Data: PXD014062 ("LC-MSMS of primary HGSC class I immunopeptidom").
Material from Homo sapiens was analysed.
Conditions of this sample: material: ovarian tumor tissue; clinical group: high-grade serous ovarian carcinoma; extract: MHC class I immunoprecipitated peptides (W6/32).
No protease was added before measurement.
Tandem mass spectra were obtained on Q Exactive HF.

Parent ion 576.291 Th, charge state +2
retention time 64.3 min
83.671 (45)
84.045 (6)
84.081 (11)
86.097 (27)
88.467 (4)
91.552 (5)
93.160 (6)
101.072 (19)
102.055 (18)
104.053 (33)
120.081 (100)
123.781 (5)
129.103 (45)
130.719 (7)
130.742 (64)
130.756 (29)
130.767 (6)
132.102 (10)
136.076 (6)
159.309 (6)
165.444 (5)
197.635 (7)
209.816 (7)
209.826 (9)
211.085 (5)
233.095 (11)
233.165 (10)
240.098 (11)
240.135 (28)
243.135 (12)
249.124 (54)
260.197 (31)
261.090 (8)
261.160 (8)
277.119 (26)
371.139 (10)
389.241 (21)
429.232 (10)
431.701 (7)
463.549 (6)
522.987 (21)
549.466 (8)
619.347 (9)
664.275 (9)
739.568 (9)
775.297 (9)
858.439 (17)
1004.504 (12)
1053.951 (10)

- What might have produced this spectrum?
  FEQQMVEKL [0.99]

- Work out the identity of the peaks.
  84.045 imm E-H2O, 84.081 imm K-NH3, 86.097 imm L/I, 101.072 imm Q, 102.055 imm E, 104.053 imm M, 120.081 imm F, 132.102 y(1), 249.124 a(2), 260.197 y(2), 277.119 b(2), 389.241 y(3), 429.232 y(7)-H2O++, 619.347 y(5), 664.275 b(5), 858.439 y(7)-NH3, 1004.504 y(8)

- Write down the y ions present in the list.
  y1, y2, y3, y5 and y8.

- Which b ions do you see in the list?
  b2 and b5.